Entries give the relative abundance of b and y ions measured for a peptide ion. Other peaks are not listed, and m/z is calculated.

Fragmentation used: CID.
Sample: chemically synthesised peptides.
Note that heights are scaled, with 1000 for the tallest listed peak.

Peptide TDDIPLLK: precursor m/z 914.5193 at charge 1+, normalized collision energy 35
260.197=30 = y2
332.109=30 = b3
373.281=20 = y3
445.193=40 = b4
470.334=1000 = y4
542.246=50 = b5
583.418=630 = y5
655.330=210 = b6
698.445=310 = y6
768.414=190 = b7
813.472=20 = y7

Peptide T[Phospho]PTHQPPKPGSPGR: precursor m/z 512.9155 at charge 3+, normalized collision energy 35
175.119=10 = y1
279.074=30 = b2
285.653=240 = y6(2+)
323.123=80 = b5(2+)
329.193=20 = y3
349.701=10 = y7(2+)
371.650=20 = b6(2+)
380.122=20 = b3
398.227=20 = y8(2+)
416.225=30 = y4
420.176=1000 = b7(2+)
446.754=570 = y9(2+)
473.247=60 = y5
484.223=80 = b8(2+)
532.750=10 = b9(2+)
570.299=400 = y6
579.312=450 = y11(2+)
629.836=140 = y12(2+)
645.239=90 = b5
653.303=10 = b12(2+)
678.363=30 = y13(2+)
681.814=10 = b13(2+)
698.394=10 = y7
892.500=20 = y9

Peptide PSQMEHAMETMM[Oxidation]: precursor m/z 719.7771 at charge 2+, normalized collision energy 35
297.094=380 = y2
313.151=127 = b3
355.650=28 = b6(2+)
391.169=28 = b7(2+)
398.141=465 = y3
433.664=14 = y7(2+)
444.191=85 = b4
456.689=183 = b8(2+)
498.185=56 = y8(2+)
521.210=141 = b9(2+)
527.184=310 = y4
563.705=99 = y9(2+)
571.734=718 = b10(2+)
573.234=253 = b5
627.735=169 = y10(2+)
637.254=366 = b11(2+)
658.224=380 = y5
671.251=99 = y11(2+)
710.293=563 = b6
729.262=99 = y6
781.330=563 = b7
866.320=324 = y7
912.370=845 = b8
995.363=169 = y8
1041.413=1000 = b9
1126.404=141 = y9
1142.460=549 = b10
1254.462=42 = y10
1273.501=408 = b11
1341.494=56 = y11

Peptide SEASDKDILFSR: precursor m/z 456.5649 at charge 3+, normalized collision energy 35
175.119=20 = y1
205.113=20 = y3(2+)
217.082=140 = b2
262.151=150 = y2
288.119=20 = b3
318.197=10 = y5(2+)
367.154=20 = b7(2+)
409.219=470 = y3
423.696=100 = b8(2+)
439.758=20 = y7(2+)
480.238=120 = b9(2+)
497.272=20 = y8(2+)
522.303=170 = y4
540.788=90 = y9(2+)
553.772=30 = b10(2+)
576.306=1000 = y10(2+)
618.273=20 = b6
640.828=10 = y11(2+)
733.300=60 = b7
846.384=140 = b8
959.468=20 = b9

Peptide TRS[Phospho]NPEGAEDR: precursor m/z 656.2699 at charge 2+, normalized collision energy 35
258.156=100 = b2
290.146=480 = y2
383.150=30 = b6(2+)
387.175=50 = y7(2+)
419.188=110 = y3
425.154=250 = b3
490.226=70 = y4
511.701=70 = b9(2+)
539.197=90 = b4
547.247=730 = y5
569.214=40 = b10(2+)
605.746=150 = y10(2+)
676.290=50 = y6
765.293=340 = b6
773.342=1000 = y7
822.314=30 = b7
887.385=690 = y8
893.351=60 = b8
1022.394=250 = b9
1054.384=120 = y9
1137.421=270 = b10

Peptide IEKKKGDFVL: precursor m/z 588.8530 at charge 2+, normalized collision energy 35
231.170=30 = y2
243.134=90 = b2
314.213=10 = b5(2+)
339.695=10 = y6(2+)
371.229=40 = b3
378.239=20 = y3
400.237=70 = b7(2+)
403.742=10 = y7(2+)
467.790=510 = y8(2+)
473.771=80 = b8(2+)
493.266=10 = y4
499.324=40 = b4
523.306=1000 = b9(2+)
532.311=210 = y9(2+)
550.287=20 = y5
627.419=40 = b5
678.382=100 = y6
684.440=20 = b6
799.467=90 = b7
806.477=160 = y7
934.572=150 = y8
946.536=60 = b8
1045.604=30 = b9

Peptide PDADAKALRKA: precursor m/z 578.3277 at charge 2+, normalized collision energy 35
213.087=50 = b2
218.150=70 = y2
284.124=50 = b3
335.164=30 = b7(2+)
343.737=20 = y6(2+)
374.251=60 = y3
379.256=180 = y7(2+)
391.706=10 = b8(2+)
399.151=180 = b4
436.769=50 = y8(2+)
469.756=120 = b9(2+)
470.188=120 = b5
472.288=760 = y9(2+)
487.335=90 = y4
529.801=180 = y10(2+)
533.804=1000 = b10(2+)
558.372=310 = y5
598.283=60 = b6
669.320=30 = b7
686.467=130 = y6
757.504=260 = y7
782.404=50 = b8
872.531=50 = y8
938.505=70 = b9
943.568=50 = y9
1058.595=30 = y10

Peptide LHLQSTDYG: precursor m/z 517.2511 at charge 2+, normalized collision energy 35
239.103=150 = y2
251.150=40 = b2
354.130=40 = y3
364.234=30 = b3
398.203=40 = b7(2+)
455.177=40 = y4
460.709=80 = y8(2+)
479.735=1000 = b8(2+)
492.293=160 = b4
542.209=90 = y5
579.325=60 = b5
670.268=20 = y6
680.373=80 = b6
783.352=20 = y7
795.400=500 = b7

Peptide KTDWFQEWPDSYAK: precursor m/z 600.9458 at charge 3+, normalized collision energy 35
339.666=20 = b5(2+)
340.666=240 = y6(2+)
345.177=10 = b3
381.213=10 = y3
403.695=40 = b6(2+)
433.706=140 = y7(2+)
468.245=110 = y4
498.227=40 = y8(2+)
531.256=60 = b4
561.256=710 = b8(2+)
562.256=150 = y9(2+)
583.272=80 = y5
635.791=30 = y10(2+)
678.325=90 = b5
680.325=1000 = y6
728.830=10 = y11(2+)
806.383=60 = b6
827.862=20 = b13(2+)
866.404=110 = y7
935.426=200 = b7
995.447=50 = y8
1121.505=100 = b8

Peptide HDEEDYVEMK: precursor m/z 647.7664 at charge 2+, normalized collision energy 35
253.093=280 = b2
278.153=333 = y2
382.136=53 = b3
392.681=27 = y6(2+)
407.196=107 = y3
444.672=53 = b7(2+)
457.202=13 = y7(2+)
506.264=80 = y4
509.193=27 = b8(2+)
511.178=93 = b4
574.714=27 = b9(2+)
579.237=27 = y9(2+)
626.205=600 = b5
669.328=480 = y5
784.355=187 = y6
789.269=253 = b6
888.337=347 = b7
913.397=253 = y7
1017.380=1000 = b8
1042.440=693 = y8
1148.420=347 = b9
1157.467=707 = y9